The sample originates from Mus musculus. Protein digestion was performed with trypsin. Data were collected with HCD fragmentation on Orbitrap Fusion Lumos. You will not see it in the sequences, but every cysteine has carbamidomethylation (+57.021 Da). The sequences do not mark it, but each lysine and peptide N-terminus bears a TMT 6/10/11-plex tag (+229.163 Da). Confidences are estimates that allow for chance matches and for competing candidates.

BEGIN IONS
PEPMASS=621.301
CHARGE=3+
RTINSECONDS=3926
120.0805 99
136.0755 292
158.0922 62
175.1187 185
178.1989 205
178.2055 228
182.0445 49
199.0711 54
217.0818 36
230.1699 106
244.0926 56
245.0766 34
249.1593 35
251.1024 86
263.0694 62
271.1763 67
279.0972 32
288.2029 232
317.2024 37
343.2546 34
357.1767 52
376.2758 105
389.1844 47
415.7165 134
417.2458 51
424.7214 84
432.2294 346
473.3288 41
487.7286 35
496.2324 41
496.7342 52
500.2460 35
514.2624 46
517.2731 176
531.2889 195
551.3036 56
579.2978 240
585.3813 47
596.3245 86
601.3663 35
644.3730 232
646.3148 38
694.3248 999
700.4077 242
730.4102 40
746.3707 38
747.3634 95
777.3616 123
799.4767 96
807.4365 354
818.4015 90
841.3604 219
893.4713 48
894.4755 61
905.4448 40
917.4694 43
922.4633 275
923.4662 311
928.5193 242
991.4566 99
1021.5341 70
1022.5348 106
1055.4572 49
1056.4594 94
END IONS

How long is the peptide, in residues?
13 residues in total.

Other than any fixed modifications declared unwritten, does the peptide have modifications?
Yes, modified as follows: oxidation on M5.

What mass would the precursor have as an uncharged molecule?
1860.881 Da; that is (m/z − 1.00728) times 3.

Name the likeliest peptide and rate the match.
SDFDM[Oxidation]VDYLNELR
Certainty: 99%

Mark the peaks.
175.1187 y1 +R, 288.2029 y2 +L, 417.2458 y3 +E, 531.2889 y4 +N, 644.3730 y5 +L, 807.4365 y6 +Y, 922.4633 y7 +D, 1021.5341 y8 +V, 317.2024 b1 +S, 432.2294 b2 +D, 579.2978 b3 +F, 694.3248 b4 +D, 841.3604 b5 +M[Oxidation], 1055.4572 b7 +VD, 158.0922 y1-NH3, 271.1763 y2-NH3, 514.2624 y4-NH3, 905.4448 y7-NH3, 777.3616 b5-CH4SO, 991.4566 b7-CH4SO, 551.3036 a3, 244.0926 internal NE, 251.1024 internal DY-CO, 263.0694 internal DM[Oxidation], 279.0972 internal DY, 357.1767 internal LNE, 120.0805 Imm-F, 136.0755 Imm-Y, 230.1699 tag ion, 923.4662 y7 M+1

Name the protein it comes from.
Importin subunit beta-1 (Kpnb1, P70168), residues 750 to 762.

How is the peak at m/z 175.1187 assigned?
m/z 175.1187 is y1: the last residue (R), charge 1+.

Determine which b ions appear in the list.
b1, b2, b3, b4, b5 and b7.